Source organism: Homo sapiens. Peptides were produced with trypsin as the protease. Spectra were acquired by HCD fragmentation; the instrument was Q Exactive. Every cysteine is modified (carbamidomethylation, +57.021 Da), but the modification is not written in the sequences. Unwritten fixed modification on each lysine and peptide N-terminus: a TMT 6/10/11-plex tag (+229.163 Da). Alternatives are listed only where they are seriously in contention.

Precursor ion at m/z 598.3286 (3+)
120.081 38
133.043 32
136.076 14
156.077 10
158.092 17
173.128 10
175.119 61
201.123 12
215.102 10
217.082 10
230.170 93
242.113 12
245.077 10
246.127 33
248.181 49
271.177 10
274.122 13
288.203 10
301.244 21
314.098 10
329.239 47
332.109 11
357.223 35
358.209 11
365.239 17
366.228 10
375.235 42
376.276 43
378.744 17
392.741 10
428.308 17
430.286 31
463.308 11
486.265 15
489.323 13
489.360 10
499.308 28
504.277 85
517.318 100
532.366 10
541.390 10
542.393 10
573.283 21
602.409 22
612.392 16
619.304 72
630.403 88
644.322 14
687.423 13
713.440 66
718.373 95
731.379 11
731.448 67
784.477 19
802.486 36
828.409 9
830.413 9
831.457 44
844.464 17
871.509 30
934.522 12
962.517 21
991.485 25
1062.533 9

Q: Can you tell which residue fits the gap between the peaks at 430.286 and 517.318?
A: The difference is 87.032, which corresponds to serine (S), residue mass 87.032.

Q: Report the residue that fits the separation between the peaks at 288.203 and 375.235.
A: The separation is 87.032, consistent with serine (S) at residue mass 87.032.

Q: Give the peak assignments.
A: 175.119 is y1 | 288.203 is y2 | 375.235 is y3 | 504.277 is y4 | 619.304 is y5 | 718.373 is y6 | 831.457 is y7 | 991.485 is y8 | 1062.533 is y9 | 329.239 is b1 | 430.286 is b2 | 517.318 is b3 | 630.403 is b4 | 731.448 is b5 | 802.486 is b6 | 962.517 is b7 | 158.092 is y1-17 | 271.177 is y2-17 | 357.223 is y3-18 | 358.209 is y3-17 | 486.265 is y4-18 | 573.283 is y10-18^2 | 499.308 is b3-18 | 612.392 is b4-18 | 713.440 is b5-18 | 784.477 is b6-18 | 301.244 is a1 | 489.323 is a3 | 602.409 is a4 | 934.522 is a7 | 173.128 is SL-28 internal | 201.123 is SL internal | 215.102 is VD internal | 217.082 is Q[Deamidated]S internal | 245.077 is DQ[Deamidated] internal | 246.127 is CL-28 internal | 274.122 is CL internal | 314.098 is DQ[Deamidated]S-18 internal | 332.109 is DQ[Deamidated]S internal | 133.043 is Imm-C(cam) | 230.170 is whole tag

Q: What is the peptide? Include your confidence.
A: VTSLTACLVDQ[Deamidated]SLR (high, 99%)

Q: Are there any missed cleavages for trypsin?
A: No.

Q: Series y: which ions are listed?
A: y1, y2, y3, y4, y5, y6, y7, y8 and y9.

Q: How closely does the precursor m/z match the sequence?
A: Compared with the calculated m/z (598.3274), the error amounts to +2.0 ppm.

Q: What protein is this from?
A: Thy-1 membrane glycoprotein (THY1, P04216), residues 22 to 35.